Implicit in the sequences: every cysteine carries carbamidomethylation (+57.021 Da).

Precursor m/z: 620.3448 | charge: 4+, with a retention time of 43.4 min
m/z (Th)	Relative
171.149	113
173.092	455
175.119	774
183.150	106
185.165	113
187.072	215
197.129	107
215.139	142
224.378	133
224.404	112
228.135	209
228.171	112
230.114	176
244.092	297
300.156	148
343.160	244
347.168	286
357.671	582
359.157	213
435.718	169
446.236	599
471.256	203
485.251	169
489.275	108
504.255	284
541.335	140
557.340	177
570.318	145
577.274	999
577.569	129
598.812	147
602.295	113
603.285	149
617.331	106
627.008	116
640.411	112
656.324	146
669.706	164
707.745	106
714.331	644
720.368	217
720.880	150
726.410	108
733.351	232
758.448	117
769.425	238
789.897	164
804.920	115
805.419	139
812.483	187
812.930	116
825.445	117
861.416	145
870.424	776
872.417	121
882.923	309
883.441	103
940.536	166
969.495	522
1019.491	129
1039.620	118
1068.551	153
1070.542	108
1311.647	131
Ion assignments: 175.119 (y1 +R); 347.168 (y3 +GD); 446.236 (y4 +V); 577.274 (y5 +M); 714.331 (y6 +H); 357.671 (y6²⁺); 870.424 (y8 +GV); 435.718 (y8²⁺); 969.495 (y9 +V); 485.251 (y9²⁺); 1068.551 (y10 +V); 598.812 (y12²⁺ +GA); 1311.647 (y13 +D); 656.324 (y13²⁺); 720.368 (y14²⁺ +K); 627.008 (y18³⁺); 669.706 (y19³⁺ +K); 769.425 (y22³⁺ +GEI); 173.092 (b2 +TA); 230.114 (b3 +G); 359.157 (b4 +E); 812.483 (b8); 940.536 (b9 +Q); 1039.620 (b10 +V); 187.072 (internal-GE); 228.135 (internal-VQ); 228.171 (internal-VK); 244.092 (internal-DGA); 300.156 (internal-GEI); 343.160 (internal-DGAV); 471.256 (internal-QVKD)
Best hit: TAGEIKLVQVKDGAVVGVHMVGDR (0.99)
Chemical formula: C107H184N32O33S; Backbone bonds with an ion: 18 of 23; Source protein: Dihydrolipoyl dehydrogenase (lpdA, A0ABY6I409); Protein positions: 388-411; Taxon: Streptomyces peucetius; Observed mass: 2477.350 Da

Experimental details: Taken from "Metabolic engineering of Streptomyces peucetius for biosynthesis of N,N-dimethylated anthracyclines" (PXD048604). Derived from Streptomyces peucetius subsp. caesius. Protein digestion was performed with trypsin. Spectra were acquired by HCD fragmentation; the instrument was Q Exactive HF.